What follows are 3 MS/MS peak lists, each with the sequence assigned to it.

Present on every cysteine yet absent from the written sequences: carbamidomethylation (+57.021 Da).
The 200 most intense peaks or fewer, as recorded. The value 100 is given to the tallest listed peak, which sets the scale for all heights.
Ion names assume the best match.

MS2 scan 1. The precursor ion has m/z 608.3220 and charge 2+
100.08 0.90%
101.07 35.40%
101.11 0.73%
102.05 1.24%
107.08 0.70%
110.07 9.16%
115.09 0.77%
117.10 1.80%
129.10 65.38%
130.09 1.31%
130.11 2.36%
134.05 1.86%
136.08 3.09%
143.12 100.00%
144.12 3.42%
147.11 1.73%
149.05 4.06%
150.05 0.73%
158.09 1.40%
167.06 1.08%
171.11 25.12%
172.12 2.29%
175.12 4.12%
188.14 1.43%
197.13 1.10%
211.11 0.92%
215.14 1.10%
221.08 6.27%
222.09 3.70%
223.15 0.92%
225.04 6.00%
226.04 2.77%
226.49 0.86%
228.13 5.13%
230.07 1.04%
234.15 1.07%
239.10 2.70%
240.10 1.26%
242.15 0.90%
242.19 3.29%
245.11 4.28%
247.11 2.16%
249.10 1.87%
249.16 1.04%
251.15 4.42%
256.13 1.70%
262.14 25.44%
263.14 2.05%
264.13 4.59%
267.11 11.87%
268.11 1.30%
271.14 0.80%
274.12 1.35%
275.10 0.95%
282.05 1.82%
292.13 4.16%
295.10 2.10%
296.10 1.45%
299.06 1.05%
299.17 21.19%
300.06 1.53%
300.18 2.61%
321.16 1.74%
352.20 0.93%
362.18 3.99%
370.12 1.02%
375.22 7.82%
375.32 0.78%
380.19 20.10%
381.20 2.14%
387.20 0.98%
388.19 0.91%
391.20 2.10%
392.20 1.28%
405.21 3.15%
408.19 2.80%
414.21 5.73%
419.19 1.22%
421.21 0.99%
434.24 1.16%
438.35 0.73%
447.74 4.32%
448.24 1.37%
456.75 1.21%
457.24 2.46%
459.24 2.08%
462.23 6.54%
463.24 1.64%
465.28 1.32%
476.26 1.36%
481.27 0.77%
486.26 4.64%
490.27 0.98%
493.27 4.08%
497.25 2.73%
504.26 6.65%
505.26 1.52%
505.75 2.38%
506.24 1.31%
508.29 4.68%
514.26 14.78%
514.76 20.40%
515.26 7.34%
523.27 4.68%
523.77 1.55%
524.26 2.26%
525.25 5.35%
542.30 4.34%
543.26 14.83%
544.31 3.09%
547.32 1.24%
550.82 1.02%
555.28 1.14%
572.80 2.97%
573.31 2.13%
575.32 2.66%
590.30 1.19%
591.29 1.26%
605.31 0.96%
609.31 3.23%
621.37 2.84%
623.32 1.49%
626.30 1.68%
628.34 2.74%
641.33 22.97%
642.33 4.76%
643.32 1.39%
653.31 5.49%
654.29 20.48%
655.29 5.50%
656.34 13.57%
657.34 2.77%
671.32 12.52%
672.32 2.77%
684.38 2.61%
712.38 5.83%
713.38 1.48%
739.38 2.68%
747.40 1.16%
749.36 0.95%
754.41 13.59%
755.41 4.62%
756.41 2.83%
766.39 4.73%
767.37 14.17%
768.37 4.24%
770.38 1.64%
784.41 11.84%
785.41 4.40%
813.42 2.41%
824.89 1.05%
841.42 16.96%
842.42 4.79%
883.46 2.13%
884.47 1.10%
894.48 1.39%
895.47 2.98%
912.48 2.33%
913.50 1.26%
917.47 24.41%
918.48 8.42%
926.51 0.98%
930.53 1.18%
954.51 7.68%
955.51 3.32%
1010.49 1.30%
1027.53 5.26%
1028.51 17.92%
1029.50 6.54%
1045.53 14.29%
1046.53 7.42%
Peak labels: y1 +D 134.05 | y2 +K 262.14 | y3 +I 375.22 | y4 +E 504.26 | y5 +H 641.33 | y6 +L 754.41 | y7 +Y 917.47 | y7²⁺ 459.24 | y8 +Q 1045.53 | y8²⁺ 523.27 | y9²⁺ +V 572.80 | b2 +AV 171.11 | b3 +Q 299.17 | b4 +Y 462.23 | b5 +L 575.32 | b6 +H 712.38 | b7 +E 841.42 | b8 +I 954.51 | y2-NH3 245.11 | y4-H2O 486.26 | y5-H2O 623.32 | y8-H2O 1027.53 | y8-NH3 1028.51 | y8-H2O²⁺ 514.26 | y8-NH3²⁺ 514.76 | a2 143.12 | a4 434.24 | a7 813.42 | a8 926.51 | int(LH-CO) 223.15 | int(VQ) 228.13 | int(IK) 242.19 | int(HE-H2O) 249.10 | int(LH) 251.15 | int(QY-CO) 264.13 | int(HE) 267.11 | int(QY) 292.13 | int(LHE-H2O) 362.18 | int(LHE) 380.19 | int(VQY) 391.20 | int(QYL) 405.21 | int(YLH) 414.21 | int(LHEI) 493.27 | int(HEIK) 508.29 | int(YLHE) 543.26 | imm Q 101.07 | imm K 101.11 | imm E 102.05 | imm H 110.07 | imm Y 136.08 | a2 13C 144.12 | b2 13C 172.12 | y2 13C 263.14 | int(HE) 13C 268.11 | b3 13C 300.18 | int(LHE) 13C 381.20 | b4 13C 463.24 | y4 13C 505.26 | y8-NH3²⁺ 13C 515.26 | y8²⁺ 13C 523.77 | y9²⁺ 13C 573.31 | y5 13C 642.33 | b6 13C 713.38 | y6 13C 755.41 | b7 13C 842.42 | y7 13C 918.48 | b8 13C 955.51 | y8-NH3 13C 1029.50 | y8 13C 1046.53
Candidate: AVQYLHEIKD
Reliability: 0.99
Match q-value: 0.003
From protein: Elongation factor 2 (EFT1, P32324)
Position in protein: 652-661
Residues whose order the peaks leave open: none

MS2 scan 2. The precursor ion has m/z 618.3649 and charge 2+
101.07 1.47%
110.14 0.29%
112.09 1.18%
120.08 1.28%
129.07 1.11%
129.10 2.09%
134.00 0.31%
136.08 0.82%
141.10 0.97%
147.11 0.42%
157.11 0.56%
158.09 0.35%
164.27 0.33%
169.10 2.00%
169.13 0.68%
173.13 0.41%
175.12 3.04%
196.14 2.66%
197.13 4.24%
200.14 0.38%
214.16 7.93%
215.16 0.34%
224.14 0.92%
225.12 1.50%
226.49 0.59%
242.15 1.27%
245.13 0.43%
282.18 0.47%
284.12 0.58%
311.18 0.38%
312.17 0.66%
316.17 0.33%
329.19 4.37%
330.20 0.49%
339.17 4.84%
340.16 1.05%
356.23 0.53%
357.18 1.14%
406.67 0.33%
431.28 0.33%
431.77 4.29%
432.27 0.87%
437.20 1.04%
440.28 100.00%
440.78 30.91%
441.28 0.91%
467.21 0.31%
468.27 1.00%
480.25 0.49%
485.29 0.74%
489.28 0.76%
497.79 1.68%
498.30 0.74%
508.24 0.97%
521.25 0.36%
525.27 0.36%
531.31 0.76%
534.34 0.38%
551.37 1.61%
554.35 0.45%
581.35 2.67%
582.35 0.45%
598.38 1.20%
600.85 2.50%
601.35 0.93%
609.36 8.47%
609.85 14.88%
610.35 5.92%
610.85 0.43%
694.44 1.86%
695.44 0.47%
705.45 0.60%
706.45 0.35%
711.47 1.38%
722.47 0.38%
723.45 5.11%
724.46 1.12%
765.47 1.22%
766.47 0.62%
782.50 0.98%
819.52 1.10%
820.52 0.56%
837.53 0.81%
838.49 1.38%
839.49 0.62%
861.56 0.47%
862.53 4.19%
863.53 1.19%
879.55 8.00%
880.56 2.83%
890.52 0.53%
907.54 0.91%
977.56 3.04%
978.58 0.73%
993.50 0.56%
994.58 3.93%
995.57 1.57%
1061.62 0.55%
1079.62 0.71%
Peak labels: y1 +R 175.12 | y3 +PG 329.19 | y4 +R 485.29 | y5 +L 598.38 | y6 +I 711.47 | y6²⁺ 356.23 | y7 +A 782.50 | y8 +P 879.55 | y8²⁺ 440.28 | y9 +D 994.58 | y9²⁺ 497.79 | b2 +QI 242.15 | b3 +D 357.18 | b5 +PA 525.27 | b8 +ILR 907.54 | b10 +PG 1061.62 | b10²⁺ 531.31 | y1-H2O 157.11 | y1-NH3 158.09 | y3-NH3 312.17 | y4-NH3 468.27 | y5-NH3 581.35 | y6-NH3 694.44 | y7-NH3 765.47 | y8-NH3 862.53 | y8-NH3²⁺ 431.77 | y9-NH3 977.56 | y9-NH3²⁺ 489.28 | b2-H2O 224.14 | b2-NH3 225.12 | b3-H2O 339.17 | b3-NH3 340.16 | b4-NH3 437.20 | b5-NH3 508.24 | a1 101.07 | a2 214.16 | p-H2O²⁺ 609.36 | p-NH3²⁺ 609.85 | int(PA-CO) 141.10 | int(PA) 169.10 | int(PAI) 282.18 | int(DPA) 284.12 | int(PAILR) 551.37 | imm R-NH3 112.09 | a2 13C 215.16 | y3 13C 330.20 | y8-NH3²⁺ 13C 432.27 | y8²⁺ 13C 440.78 | y8²⁺ 13C2 441.28 | y9²⁺ 13C 498.30 | y5-NH3 13C 582.35 | p-NH3²⁺ 13C 610.35 | p-NH3²⁺ 13C2 610.85 | y6-NH3 13C 695.44 | y7-NH3 13C 766.47 | y8-NH3 13C 863.53 | y8 13C 880.56
Candidate: QIDPAILRPGR
Reliability: 0.99
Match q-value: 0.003
From protein: Cell division control protein 48 (CDC48, P25694)
Position in protein: 638-648
Residues whose order the peaks leave open: Q1-I2, P9-G10

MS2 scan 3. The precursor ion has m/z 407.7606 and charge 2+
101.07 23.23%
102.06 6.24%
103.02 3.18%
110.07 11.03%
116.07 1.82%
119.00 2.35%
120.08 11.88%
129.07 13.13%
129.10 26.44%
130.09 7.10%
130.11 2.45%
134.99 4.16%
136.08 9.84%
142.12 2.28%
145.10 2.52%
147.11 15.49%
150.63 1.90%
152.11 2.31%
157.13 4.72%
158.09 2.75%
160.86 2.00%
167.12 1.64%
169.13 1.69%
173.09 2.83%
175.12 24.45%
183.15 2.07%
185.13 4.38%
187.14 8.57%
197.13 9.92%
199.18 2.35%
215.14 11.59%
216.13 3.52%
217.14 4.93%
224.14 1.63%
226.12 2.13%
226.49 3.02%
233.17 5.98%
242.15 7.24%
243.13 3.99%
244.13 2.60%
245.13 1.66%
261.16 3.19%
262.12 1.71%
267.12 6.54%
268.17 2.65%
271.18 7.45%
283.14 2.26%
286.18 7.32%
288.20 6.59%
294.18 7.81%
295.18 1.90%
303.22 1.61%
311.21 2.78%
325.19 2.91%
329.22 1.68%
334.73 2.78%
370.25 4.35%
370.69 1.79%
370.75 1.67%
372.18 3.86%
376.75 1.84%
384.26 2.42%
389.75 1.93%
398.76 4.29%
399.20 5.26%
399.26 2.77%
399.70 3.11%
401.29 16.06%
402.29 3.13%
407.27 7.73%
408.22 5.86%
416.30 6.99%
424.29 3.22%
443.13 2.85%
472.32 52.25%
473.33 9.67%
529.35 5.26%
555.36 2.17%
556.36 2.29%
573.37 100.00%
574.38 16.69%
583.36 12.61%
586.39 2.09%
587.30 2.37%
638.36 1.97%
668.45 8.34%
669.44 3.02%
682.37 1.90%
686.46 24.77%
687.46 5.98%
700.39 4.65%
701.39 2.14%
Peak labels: y1 +R 175.12 | y2 +L 288.20 | y3 +L 401.29 | y4 +A 472.32 | y5 +T 573.37 | y6 +L 686.46 | b2 +GA 129.07 | b3 +L 242.15 | y1-NH3 158.09 | y2-NH3 271.18 | y3-NH3 384.26 | y5-H2O 555.36 | y6-H2O 668.45 | y6-H2O²⁺ 334.73 | y7-H2O²⁺ 370.25 | b3-H2O 224.14 | b4-H2O 325.19 | a2 101.07 | p-H2O²⁺ 398.76 | int(TA-CO) 145.10 | int(AL-CO) 157.13 | int(TA) 173.09 | int(AL) 185.13 | int(LT-CO) 187.14 | int(LT-H2O) 197.13 | int(LT) 215.14 | int(ALT-H2O) 268.17 | int(ALT) 286.18 | int(LTAL) 399.26 | y7-H2O²⁺ 13C 370.75 | y3 13C 402.29 | y4 13C 473.33 | y5 13C 574.38 | y6 13C 687.46
Candidate: GALTALLR
Reliability: 0.99
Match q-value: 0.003
Residues whose order the peaks leave open: G1-A2

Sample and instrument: Sample from Saccharomyces cerevisiae. Recorded for this sample: strain: W303 background; material: cell extract immunoprecipitate; time: mid S-phase; extract: IgG immunoprecipitation, gel lane cut into 40 slices. The protease used was trypsin. Mass spectrometer used: Orbitrap Exploris 480.